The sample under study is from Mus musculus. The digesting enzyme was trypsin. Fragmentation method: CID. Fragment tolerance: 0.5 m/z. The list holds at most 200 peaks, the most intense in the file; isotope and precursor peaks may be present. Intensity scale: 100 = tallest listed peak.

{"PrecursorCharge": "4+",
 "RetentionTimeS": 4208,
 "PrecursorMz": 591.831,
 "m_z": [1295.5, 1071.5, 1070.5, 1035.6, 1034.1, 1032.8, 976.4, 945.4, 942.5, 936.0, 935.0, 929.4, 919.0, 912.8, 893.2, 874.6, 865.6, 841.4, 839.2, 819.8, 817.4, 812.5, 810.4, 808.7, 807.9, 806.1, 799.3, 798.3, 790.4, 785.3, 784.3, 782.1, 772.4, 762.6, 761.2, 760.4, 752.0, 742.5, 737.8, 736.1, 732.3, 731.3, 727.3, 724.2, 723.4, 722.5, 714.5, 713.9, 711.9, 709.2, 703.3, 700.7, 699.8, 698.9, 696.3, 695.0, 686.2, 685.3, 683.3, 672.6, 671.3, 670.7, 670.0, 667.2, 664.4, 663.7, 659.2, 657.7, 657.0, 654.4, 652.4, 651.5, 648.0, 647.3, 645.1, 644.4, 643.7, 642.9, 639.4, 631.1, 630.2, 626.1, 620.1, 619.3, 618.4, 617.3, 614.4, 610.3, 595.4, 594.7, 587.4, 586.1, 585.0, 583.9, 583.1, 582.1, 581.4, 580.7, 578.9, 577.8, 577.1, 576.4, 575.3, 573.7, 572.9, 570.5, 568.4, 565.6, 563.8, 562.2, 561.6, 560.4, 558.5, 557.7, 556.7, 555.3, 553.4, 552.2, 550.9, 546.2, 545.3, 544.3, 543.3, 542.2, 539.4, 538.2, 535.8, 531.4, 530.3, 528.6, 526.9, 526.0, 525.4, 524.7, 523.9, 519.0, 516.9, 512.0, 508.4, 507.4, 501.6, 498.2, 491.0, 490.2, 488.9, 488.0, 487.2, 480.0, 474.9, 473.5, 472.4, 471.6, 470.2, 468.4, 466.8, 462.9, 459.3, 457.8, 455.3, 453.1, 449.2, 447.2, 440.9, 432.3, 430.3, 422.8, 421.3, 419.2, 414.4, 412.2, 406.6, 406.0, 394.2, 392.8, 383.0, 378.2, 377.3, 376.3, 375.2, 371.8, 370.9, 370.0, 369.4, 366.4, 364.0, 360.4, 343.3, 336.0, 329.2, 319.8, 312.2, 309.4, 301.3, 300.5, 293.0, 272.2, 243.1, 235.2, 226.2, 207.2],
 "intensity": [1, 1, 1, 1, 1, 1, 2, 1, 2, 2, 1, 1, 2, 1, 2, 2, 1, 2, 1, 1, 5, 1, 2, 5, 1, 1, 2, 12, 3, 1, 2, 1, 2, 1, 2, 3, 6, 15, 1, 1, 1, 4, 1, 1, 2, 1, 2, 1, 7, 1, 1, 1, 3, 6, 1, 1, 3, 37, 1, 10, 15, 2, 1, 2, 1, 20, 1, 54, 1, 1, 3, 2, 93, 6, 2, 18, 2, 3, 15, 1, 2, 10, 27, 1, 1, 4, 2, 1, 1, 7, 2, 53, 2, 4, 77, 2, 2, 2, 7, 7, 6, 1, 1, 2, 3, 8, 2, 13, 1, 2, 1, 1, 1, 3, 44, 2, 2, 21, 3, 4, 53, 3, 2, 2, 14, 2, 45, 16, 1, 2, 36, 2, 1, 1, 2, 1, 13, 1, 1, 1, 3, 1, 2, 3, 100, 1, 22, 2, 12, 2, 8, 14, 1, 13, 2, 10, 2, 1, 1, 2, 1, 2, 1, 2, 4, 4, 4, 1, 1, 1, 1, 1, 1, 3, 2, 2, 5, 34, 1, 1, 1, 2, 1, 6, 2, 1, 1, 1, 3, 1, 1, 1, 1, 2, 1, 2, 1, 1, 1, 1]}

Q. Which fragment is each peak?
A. 376.3: y1, 617.3: y3, 487.2: y6++, 711.9: y10++, 471.6: b10++, 535.8: b11++, 652.4: b6-H2O, 462.9: b10-H2O++, 526.9: b11-H2O++, 639.4: b13-H2O++, 648.0: y9++ or b13++, 377.3: y1 isotope, 618.4: y3 isotope

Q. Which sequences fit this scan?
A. (tmt)-ASAGPGGGGTQPQPQLNQLK(tmt)
Probability correct: 99%